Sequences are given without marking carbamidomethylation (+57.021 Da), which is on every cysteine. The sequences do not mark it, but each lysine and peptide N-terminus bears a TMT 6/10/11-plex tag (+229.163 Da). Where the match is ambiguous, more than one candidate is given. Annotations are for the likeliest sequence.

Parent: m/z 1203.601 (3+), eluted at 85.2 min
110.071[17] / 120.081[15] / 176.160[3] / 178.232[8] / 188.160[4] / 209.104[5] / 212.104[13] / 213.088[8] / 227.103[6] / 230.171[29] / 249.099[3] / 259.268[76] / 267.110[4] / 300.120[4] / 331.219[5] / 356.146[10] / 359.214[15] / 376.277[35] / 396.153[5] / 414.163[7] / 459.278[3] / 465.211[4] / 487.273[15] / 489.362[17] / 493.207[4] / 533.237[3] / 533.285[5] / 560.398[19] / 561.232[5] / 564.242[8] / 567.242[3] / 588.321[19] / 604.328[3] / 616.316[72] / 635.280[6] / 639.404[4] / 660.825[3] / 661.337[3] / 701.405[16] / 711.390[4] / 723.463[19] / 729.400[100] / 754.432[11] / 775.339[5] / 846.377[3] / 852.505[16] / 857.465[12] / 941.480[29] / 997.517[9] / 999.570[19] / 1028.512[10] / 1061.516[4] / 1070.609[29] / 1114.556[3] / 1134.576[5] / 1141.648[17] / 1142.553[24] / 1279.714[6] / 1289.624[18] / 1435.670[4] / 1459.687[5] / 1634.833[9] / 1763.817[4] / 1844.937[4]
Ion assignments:
* 376.277 = y1 +K
* 489.362 = y2 +I
* 560.398 = y3 +A
* 723.463 = y4 +Y
* 852.505 = y5 +E
* 999.570 = y6 +F
* 1070.609 = y7 +A
* 1141.648 = y8 +A
* 1844.937 = y14
* 359.214 = b1 +E
* 487.273 = b2 +Q
* 616.316 = b3 +E
* 729.400 = b4 +L
* 941.480 = b6 +PD
* 1028.512 = b7 +S
* 1142.553 = b8 +N
* 1289.624 = b9 +F
* 711.390 = b4-H2O
* 1459.687 = b11-H2O
* 331.219 = a1
* 459.278 = a2
* 588.321 = a3
* 701.405 = a4
* 1114.556 = a8
* 209.104 = internal HA
* 212.104 = internal PN
* 213.088 = internal PD
* 227.103 = internal PE
* 249.099 = internal EH-H2O
* 267.110 = internal EH
* 300.120 = internal PDS
* 356.146 = internal PEE
* 396.153 = internal EEH
* 414.163 = internal PDSN
* 493.207 = internal PEEH
* 561.232 = internal PDSNF
* 564.242 = internal PEEHA
* 567.242 = internal PNPEE
* 635.280 = internal PEEHAA
* 110.071 = immonium H
* 120.081 = immonium F
* 230.171 = tag ion
Peptide: EQELPDSNFSTVTSPNPEEHAAFEYAIK
Posterior probability: 99%
Runners-up: n/a
Matched intensity: 78%
Bonds covered: 17 of 27
Observed mass: 3607.781 Da

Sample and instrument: This one is from Bacillus subtilis PY79. Sample details: strain: PY79; material: mature spores; extract: high pH reversed-phase peptide fraction; fraction: 3. The peptides result from digestion with trypsin. The mass spectrometer was Orbitrap Fusion.